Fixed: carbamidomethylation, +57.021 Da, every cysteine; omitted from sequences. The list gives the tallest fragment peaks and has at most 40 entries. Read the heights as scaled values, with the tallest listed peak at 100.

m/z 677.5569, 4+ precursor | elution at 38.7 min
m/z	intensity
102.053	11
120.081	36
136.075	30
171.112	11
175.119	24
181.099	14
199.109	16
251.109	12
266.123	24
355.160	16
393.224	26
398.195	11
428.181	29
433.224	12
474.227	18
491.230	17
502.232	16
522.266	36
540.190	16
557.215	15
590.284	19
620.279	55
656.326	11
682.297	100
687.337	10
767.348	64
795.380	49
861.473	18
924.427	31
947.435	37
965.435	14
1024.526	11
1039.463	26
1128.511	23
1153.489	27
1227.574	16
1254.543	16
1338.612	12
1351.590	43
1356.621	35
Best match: HQPQEFPTYVEPTNDEICEAFR
Confidence: 99%
Alternative assignments: none
PTMs: only the fixed ones
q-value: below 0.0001
Measured neutral mass: 2706.198 Da
Order not fixed by the main ion series: H1-Q2, P3-Q4, P7-T8, A20-F21
Peak annotations: [(175.119, "y1"), (393.224, "y3"), (522.266, "y4"), (682.297, "y5"), (795.380, "y6"), (398.195, "y6++"), (924.427, "y7"), (1039.463, "y8"), (1153.489, "y9"), (1254.543, "y10"), (1351.590, "y11"), (266.123, "b2"), (491.230, "b4"), (620.279, "b5"), (767.348, "b6"), (965.435, "b8"), (1128.511, "b9"), (1227.574, "b10"), (1356.621, "b11"), (947.435, "b8-H2O"), (474.227, "b8-H2O++"), (1338.612, "b11-H2O"), (171.112, "internal-PT-CO"), (181.099, "internal-PT-H2O"), (199.109, "internal-PT"), (355.160, "internal-PQE"), (502.232, "internal-PQEF"), (590.284, "internal-PTYVE"), (687.337, "internal-PTYVEP"), (102.053, "Imm-E"), (120.081, "Imm-F"), (136.075, "Imm-Y")]

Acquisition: Species listed for the study: Homo sapiens and Trypanosoma cruzi cruzi. Enzyme: trypsin. Instrument | TripleTOF 6600.